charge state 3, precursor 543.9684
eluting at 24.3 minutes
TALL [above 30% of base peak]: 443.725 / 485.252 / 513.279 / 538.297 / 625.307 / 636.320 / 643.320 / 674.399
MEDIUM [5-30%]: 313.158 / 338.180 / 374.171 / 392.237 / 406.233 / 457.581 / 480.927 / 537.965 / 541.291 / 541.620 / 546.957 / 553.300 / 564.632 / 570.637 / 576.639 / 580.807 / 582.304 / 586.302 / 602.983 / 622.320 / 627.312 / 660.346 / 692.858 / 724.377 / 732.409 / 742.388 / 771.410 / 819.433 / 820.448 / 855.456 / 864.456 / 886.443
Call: RFTLVGHSMGGQLVK
Match confidence: fairly confident, 90%
Runners-up: none found
Molecular formula: C72H120N22O19S
Calculated mass: 1628.8821 Da
Precursor error: +0.8 ppm
Share of listed intensity explained: 26%
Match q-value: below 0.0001
Species: Myxococcus xanthus
Precursor neutral mass: 1628.883 Da
Annotation: 732.409 y7; 819.433 y8 +S; 674.399 b6; 406.233 b7(2+) +H; 636.320 b12(2+); 692.858 b13(2+) +L; 742.388 b14(2+) +V; 627.312 b12-H2O(2+); 537.965 prec-H2O(3+); 538.297 prec-NH3(3+)

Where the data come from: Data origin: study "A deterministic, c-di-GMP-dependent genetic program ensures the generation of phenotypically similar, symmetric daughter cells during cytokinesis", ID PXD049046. Organism: Myxococcus xanthus. Conditions of this sample: material: cells; treatment: biotin 100 µM and cephalexin 35 µg/ml; time: 4 h; medium: 1% CTT liquid medium; extract: streptavidin enrichment of biotinylated proteins, on-bead tryptic digest. Enzyme used for proteolysis: trypsin. The instrument was Orbitrap Exploris 480, and the fragmentation method was HCD.